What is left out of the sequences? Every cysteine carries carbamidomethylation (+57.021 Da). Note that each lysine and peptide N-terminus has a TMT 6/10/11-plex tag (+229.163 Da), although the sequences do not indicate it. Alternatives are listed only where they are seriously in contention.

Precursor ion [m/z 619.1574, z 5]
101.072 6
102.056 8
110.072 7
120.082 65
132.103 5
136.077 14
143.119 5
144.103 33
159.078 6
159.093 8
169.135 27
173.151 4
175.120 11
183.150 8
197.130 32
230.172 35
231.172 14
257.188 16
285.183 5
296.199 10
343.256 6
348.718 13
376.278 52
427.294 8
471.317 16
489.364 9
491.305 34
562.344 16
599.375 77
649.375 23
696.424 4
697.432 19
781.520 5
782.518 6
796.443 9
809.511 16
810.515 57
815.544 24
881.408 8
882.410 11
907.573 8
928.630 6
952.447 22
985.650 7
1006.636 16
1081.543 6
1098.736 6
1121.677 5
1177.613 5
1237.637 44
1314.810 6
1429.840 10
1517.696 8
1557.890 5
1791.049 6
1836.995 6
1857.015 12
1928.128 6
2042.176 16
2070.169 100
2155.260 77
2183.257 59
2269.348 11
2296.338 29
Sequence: LKDIGLTDDQIRENLLFSADK
ID confidence: 0.99
PTMs: only the fixed ones; Elemental formula: C129[13C]12H234N31[15N]3O42; Calculated mass: 3090.7534 Da; Precursor error: -0.9 ppm; Backbone bonds with an ion: 15 of 20; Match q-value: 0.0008; Protein match: Cytochrome c1 (qcrC, Q0K6A7); Position in protein: 67-87; Species: Cupriavidus necator; Order not fixed by the main ion series: K2-D3, T7-D8, I11-N14
Peak assignments: 101.072 is Imm-Q | 102.056 is Imm-E | 120.082 is Imm-F | 230.172 is tag ion | 343.256 is b1 | 376.278 is y1 | 491.305 is y2 | 562.344 is y3 | 649.375 is y4 | 796.443 is y5 | 815.544 is b3 | 928.630 is b4 | 985.650 is b5 | 1098.736 is b6 | 1314.810 is b8 | 1429.840 is b9 | 1557.890 is b10 | 2042.176 is a14 | 2070.169 is b14 | 2155.260 is a15 | 2183.257 is b15 | 2296.338 is b16

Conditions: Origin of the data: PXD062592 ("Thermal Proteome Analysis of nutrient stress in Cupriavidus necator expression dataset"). The sample was taken from Cupriavidus necator H16. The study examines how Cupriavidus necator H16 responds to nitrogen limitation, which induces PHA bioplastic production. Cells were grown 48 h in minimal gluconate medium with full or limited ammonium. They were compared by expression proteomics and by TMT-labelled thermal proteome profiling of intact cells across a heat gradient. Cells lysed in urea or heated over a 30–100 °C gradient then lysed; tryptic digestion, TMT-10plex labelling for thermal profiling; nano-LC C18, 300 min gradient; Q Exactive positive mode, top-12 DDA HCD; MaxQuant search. Sample conditions: strain: H16; material: cells. Proteolytic enzyme: trypsin. The data come from Q Exactive. Note that fragments of known charge are reported as if singly charged.